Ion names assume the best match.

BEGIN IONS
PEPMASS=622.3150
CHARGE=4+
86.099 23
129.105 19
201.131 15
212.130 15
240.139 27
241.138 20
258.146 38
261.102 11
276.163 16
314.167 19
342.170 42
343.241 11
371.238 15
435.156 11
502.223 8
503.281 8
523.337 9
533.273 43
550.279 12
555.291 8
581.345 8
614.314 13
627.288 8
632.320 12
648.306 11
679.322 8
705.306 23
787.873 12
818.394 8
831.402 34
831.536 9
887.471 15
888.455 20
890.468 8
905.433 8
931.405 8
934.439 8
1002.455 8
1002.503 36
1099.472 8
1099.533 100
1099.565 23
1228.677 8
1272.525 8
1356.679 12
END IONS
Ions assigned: {"276.163": "y2 +TR", "533.273": "y4 +QE", "648.306": "y5 +D", "705.306": "y6 +G", "818.394": "y7 +L", "905.433": "y8 +S", "1002.503": "y9 +P", "1099.533": "y10 +P", "550.279": "y10++", "614.314": "y11++ +K", "1356.679": "y12 +E", "787.873": "y14++ +SM", "831.402": "y15++ +S", "342.170": "b3 +(ac)-ADL", "314.167": "a3", "258.146": "int(EK)", "435.156": "int(SSME)", "86.099": "L/I immonium"}
Candidates, best first:
- (ac)-ADLLGSILSSMEKPPSLGDQETR [high, 99%]
Chemical formula: C105H176N28O39S | Calculated monoisotopic mass: 2485.2370 Da | Mass error: -2.5 ppm | Bond coverage: 13 of 22 | Source protein: Sperm-associated antigen 7 (SPAG7, O75391) | Measured neutral mass: 2485.231 Da | Stretches of unproven order: A1-L3, L4-L8, S10-M11, Q20-E21, T22-R23

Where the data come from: The analysed material came from Homo sapiens. Shotgun proteome profiling of a human induced pluripotent stem cell line using a long monolithic silica C18 column without prefractionation. Replicate injections were measured to build a protein database; no experimental comparison is designed. Experimental condition: material: induced pluripotent stem cells; strain: 32R1-P32. The peptides come from proteins digested with trypsin. The instrument was TripleTOF 5600.